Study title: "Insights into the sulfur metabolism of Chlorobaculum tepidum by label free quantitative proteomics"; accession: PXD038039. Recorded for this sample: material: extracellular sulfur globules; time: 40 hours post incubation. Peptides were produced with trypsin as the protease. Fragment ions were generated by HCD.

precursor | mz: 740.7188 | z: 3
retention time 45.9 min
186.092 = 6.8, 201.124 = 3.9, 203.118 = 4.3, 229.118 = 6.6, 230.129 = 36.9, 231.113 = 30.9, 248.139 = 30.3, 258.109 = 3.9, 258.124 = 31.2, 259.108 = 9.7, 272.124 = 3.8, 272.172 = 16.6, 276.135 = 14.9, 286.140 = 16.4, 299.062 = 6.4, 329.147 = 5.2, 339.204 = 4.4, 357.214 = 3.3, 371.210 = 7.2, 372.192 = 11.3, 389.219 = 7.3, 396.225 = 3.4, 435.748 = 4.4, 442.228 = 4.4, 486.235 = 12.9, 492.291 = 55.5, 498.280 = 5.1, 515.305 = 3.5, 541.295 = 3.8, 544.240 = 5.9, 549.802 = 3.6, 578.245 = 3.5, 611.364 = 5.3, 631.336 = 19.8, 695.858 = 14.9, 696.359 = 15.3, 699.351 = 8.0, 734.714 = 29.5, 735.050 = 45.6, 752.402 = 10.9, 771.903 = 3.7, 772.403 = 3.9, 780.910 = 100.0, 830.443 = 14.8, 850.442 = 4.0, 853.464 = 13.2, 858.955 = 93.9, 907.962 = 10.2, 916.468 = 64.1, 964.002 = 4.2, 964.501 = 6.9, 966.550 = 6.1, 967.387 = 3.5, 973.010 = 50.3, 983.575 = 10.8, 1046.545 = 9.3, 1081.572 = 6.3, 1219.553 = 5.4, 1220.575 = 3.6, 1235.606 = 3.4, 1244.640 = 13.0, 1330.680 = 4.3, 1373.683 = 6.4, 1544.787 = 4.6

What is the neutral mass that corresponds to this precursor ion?
2219.135 Da, found by subtracting 1.00728 from the m/z and multiplying the difference by 3.

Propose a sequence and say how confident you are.
QFLDGVGIEYDINQISRPR
Assignment confidence: 99%

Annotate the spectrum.
y2: 272.172
y4: 515.305
y7^2: 435.748
y8: 983.575
y8^2: 492.291
y9^2: 549.802
y10^2: 631.336
y11^2: 695.858
y12^2: 752.402
y13^2: 780.910
y15^2: 858.955
y16^2: 916.468
y17^2: 973.010
y18^2: 1046.545
b2: 276.135
b3: 389.219
b8: 830.443
y4-17: 498.280
y5-17: 611.364
y7-17: 853.464
y8-17: 966.550
y9-17: 1081.572
y9-17^2: 541.295
y10-17: 1244.640
y11-17: 1373.683
y13-18^2: 771.903
y13-17^2: 772.403
y15-17^2: 850.442
y16-17^2: 907.962
y17-18^2: 964.002
y17-17^2: 964.501
b2-18: 258.124
b2-17: 259.108
b3-18: 371.210
b3-17: 372.192
b4-18: 486.235
b5-17: 544.240
b7-18: 699.351
b11-18: 1219.553
a2: 248.139
precursor-18^3: 734.714
precursor-17^3: 735.050
int. IS: 201.124
int. LD: 229.118
int. DGV: 272.124
int. LDG: 286.140
int. DGVG: 329.147
y11^2+i: 696.359

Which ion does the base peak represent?
What appears at m/z 780.910 is y13^2, namely the last 13 residues (GIEYDINQISRPR), charge 2+.

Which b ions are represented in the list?
b2, b3 and b8.

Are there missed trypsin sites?
No site was missed.

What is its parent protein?
Sulfite reductase, dissimilatory-type, alpha subunit (dsrA-1, Q8K5E9), residues 389 to 407.